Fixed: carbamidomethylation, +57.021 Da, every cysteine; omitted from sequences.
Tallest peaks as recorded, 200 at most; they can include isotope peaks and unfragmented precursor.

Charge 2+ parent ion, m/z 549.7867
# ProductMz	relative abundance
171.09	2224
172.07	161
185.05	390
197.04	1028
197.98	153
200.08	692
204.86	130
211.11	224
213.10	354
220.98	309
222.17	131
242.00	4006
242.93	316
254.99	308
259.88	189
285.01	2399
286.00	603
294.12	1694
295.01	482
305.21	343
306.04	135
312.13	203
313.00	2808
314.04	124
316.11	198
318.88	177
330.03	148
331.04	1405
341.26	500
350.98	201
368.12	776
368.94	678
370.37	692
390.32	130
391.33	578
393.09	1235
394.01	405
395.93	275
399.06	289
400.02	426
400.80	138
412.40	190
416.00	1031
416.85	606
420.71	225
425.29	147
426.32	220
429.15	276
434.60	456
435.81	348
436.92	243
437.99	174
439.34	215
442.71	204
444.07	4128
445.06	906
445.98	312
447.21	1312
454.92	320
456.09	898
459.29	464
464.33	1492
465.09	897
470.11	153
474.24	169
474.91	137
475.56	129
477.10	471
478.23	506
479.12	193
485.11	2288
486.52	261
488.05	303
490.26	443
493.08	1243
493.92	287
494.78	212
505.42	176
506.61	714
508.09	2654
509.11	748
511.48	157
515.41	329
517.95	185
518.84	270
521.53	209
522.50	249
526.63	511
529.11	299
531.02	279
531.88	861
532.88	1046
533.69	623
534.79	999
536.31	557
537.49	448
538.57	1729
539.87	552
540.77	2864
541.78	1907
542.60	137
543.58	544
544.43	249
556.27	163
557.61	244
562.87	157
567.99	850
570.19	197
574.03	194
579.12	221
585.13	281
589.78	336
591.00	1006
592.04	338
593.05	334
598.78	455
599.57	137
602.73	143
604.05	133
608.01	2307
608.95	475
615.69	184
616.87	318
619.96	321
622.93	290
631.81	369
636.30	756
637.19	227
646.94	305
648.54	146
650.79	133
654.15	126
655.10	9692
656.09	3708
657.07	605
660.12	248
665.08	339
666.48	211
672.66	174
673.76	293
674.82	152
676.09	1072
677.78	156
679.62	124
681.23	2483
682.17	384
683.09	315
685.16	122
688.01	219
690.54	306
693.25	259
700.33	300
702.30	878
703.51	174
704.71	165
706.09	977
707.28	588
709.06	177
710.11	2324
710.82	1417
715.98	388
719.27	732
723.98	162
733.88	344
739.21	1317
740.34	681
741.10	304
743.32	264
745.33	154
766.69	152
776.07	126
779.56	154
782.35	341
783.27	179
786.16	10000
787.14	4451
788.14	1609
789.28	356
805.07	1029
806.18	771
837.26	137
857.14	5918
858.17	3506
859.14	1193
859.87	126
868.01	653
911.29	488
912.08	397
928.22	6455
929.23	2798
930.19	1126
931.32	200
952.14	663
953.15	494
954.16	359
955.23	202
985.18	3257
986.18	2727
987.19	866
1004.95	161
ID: IGAAMFDVFK [near certain]
Backbone bonds with an ion: 8 of 9 | Order taken from the database: F9-K10
Assignments:
y6: 786.16
y5: 655.10
y8: 928.22
y7: 857.14
y6 M+1: 787.14
b5: 444.07
b3: 242.00
y5 M+1: 656.09
y7 M+1: 858.17
y9: 985.18
precursor-H2O++: 540.77
b4: 313.00
y8 M+1: 929.23
y4: 508.09
a4: 285.01
b2: 171.09
y2: 294.12
y9++: 493.08
y3: 393.09
b8: 805.07
b6: 591.00
b7: 706.09
b5 M+1: 445.06
y4 M+1: 509.11
b7 M+1: 707.28
y3 M+1: 394.01
b6 M+1: 592.04

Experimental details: Proteolysis: trypsin. The data were collected using CID fragmentation. MS2 resolution: low (0.5 m/z tolerance).